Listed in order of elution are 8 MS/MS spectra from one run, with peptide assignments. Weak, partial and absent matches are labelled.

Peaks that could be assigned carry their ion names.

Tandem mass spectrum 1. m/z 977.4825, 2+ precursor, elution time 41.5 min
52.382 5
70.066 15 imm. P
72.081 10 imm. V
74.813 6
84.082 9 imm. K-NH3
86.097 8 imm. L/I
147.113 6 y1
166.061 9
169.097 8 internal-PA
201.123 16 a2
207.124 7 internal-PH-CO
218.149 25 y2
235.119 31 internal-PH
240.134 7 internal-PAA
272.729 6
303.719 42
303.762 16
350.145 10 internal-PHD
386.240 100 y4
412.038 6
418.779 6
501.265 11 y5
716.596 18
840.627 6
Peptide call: EVPHDQVSEYGVIDPAAK
Match probability: 60%
Other contenders: something else, 40%

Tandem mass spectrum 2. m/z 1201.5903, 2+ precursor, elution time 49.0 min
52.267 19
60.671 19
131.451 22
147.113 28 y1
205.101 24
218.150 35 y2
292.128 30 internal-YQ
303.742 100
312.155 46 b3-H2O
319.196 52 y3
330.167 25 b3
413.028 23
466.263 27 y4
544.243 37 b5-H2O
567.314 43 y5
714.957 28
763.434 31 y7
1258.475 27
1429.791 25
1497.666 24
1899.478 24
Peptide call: EVTMTYQVQNGQSATPVTFTAK isolated at M+1
Match probability: 85%
Other contenders: something else, 15%
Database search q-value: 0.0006

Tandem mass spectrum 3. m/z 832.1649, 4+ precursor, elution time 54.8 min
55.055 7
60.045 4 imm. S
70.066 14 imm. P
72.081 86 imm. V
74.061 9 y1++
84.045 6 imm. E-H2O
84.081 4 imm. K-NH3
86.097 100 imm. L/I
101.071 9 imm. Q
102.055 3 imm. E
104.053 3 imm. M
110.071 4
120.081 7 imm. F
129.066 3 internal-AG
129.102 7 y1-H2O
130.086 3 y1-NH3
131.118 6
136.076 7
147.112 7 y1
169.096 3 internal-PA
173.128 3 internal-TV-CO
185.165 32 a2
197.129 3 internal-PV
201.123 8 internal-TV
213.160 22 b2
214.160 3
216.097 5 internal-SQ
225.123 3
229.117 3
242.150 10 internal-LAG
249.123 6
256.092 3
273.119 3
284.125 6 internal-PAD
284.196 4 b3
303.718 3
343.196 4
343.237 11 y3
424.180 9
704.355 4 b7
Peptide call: VLAGESFPADGTVLSGSSQVDESLMTGESKPVK isolated at M+3
Match probability: 50%
Other contenders: something else, 50%

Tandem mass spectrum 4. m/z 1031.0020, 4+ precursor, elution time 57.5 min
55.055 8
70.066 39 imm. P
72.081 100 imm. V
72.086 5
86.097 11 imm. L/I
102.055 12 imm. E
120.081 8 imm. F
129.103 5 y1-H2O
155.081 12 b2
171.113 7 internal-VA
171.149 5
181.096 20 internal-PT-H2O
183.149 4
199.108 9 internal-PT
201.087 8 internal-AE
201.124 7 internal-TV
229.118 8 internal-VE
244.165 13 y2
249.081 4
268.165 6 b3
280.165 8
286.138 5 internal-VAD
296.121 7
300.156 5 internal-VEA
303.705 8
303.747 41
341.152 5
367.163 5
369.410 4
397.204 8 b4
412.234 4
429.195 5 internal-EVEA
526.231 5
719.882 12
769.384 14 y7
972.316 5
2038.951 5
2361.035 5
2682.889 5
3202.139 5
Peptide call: GPIEPSEGEEKPAESETVEVEAEVADPTVVVFPENGQPK isolated at M+1
Match probability: 60%
Other contenders: something else, 40%

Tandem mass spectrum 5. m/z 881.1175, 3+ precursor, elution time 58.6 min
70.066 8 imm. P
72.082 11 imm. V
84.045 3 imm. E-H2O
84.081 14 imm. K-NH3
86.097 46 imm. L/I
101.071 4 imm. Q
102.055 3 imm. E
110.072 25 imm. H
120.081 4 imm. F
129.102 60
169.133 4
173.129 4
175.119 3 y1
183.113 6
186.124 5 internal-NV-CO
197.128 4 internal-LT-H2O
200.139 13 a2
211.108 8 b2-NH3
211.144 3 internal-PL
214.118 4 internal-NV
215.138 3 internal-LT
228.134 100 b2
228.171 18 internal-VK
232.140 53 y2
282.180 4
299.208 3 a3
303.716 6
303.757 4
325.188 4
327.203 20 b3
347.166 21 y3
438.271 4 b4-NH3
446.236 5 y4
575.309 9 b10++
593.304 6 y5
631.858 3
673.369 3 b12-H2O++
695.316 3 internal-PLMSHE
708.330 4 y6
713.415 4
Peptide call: LNVKPLMSHELTLDQVDDFVN[Deamidated]GR
Match probability: 90%
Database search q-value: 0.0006 | Protein's organism: Fructobacillus tropaeoli

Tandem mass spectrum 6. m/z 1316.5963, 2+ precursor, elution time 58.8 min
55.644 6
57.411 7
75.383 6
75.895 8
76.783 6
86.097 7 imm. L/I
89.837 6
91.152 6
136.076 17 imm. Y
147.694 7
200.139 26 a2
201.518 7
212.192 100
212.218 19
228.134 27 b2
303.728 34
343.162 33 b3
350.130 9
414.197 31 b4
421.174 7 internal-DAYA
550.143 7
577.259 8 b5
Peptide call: NIDAYAVENPDAVAYDGLGHTYTY
Match probability: 60%
Other contenders: something else, 40%

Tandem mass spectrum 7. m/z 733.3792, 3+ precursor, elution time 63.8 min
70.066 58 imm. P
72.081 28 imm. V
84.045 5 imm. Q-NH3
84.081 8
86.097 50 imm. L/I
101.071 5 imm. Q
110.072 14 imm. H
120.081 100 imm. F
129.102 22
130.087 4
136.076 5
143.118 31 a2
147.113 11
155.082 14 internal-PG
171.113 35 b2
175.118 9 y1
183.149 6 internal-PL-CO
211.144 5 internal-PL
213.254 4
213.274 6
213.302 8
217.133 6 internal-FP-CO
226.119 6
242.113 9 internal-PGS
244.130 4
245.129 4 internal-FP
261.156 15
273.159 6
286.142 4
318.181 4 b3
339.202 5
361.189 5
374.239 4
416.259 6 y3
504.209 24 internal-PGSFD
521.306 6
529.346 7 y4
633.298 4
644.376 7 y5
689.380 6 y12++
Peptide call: AVFPGSFDPLTN[Deamidated]GHLDIIQR
Match probability: 70%
Other contenders: something else, 30%

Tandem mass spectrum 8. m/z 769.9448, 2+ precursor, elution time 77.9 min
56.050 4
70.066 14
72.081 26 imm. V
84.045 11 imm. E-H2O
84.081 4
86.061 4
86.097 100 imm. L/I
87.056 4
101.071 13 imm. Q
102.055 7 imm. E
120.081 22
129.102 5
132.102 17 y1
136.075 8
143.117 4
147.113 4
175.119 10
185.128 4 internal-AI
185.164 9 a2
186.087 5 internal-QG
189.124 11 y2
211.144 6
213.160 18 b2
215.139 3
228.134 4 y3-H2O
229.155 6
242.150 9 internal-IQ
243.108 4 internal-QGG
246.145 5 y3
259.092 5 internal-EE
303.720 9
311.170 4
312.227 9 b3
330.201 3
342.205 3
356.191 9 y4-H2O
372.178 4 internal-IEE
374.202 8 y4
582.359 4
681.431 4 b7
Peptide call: LVVVQAAIEEIQGGL
Match probability: 99%
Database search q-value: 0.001 | Protein's organism: Fructobacillus tropaeoli

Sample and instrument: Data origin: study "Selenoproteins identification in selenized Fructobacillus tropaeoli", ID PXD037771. In terms of species, the sample is from Fructobacillus tropaeoli. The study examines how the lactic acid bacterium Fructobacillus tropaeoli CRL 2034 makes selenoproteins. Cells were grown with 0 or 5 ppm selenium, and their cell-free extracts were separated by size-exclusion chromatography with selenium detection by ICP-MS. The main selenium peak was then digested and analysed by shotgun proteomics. Sample conditions: strain: CRL 2034; material: cell-free extract; medium: MRSf; time: 24 h growth; extract: size-exclusion chromatography selenium peak fraction, trypsin digest. Cleaved with trypsin. Which instrument and fragmentation? Q Exactive HF and HCD.